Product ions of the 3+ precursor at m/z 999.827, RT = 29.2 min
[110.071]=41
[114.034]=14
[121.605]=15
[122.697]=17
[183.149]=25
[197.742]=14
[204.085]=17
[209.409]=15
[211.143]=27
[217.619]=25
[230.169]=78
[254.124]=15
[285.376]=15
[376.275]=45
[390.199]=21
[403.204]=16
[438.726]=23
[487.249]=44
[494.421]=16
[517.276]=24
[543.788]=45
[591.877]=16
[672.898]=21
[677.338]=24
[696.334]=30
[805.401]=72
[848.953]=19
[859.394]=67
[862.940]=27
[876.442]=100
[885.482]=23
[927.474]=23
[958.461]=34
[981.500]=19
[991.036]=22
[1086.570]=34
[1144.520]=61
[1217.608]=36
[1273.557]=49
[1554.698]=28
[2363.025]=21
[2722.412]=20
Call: [TMT6plex]-C[Carbamidomethyl]SSLQAPIMLLSGHEGEVYC[Carbamidomethyl]C[Carbamidomethyl]K[TMT6plex]
ID confidence: very strong, 99%
Chemical formula: C122[13C]8H211N31[15N]2O39S4 | Calculated mass: 2996.4634 Da | Bonds covered: 13 of 21 | Observed mass: 2996.459 Da
Explained peaks:
[110.071]=41 Imm-H
[114.034]=14 ?
[121.605]=15 ?
[122.697]=17 ?
[183.149]=25 internal PI-CO
[197.742]=14 ?
[204.085]=17 ?
[209.409]=15 ?
[211.143]=27 internal PI
[217.619]=25 ?
[230.169]=78 cleaved tag
[254.124]=15 ?
[285.376]=15 ?
[376.275]=45 y1
[390.199]=21 b1
[403.204]=16 ?
[438.726]=23 ?
[487.249]=44 ?
[494.421]=16 ?
[517.276]=24 ?
[543.788]=45 ?
[591.877]=16 ?
[672.898]=21 ?
[677.338]=24 b4
[696.334]=30 y3
[805.401]=72 b5
[848.953]=19 ?
[859.394]=67 y4
[862.940]=27 b14 2+
[876.442]=100 b6
[885.482]=23 ?
[927.474]=23 b15 2+
[958.461]=34 y5
[981.500]=19 ?
[991.036]=22 ?
[1086.570]=34 b8
[1144.520]=61 y7
[1217.608]=36 b9
[1273.557]=49 y8
[1554.698]=28 y11
[2363.025]=21 ?
[2722.412]=20 ?

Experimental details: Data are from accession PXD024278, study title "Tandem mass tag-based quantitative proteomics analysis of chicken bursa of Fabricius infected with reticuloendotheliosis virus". Sampled organism(s): Gallus gallus. Recorded for this sample: strain: specific-pathogen-free chicken; material: bursa of Fabricius; fraction: 5. The enzyme used for digestion was trypsin. Fragmentation: HCD; instrument: Q Exactive Plus.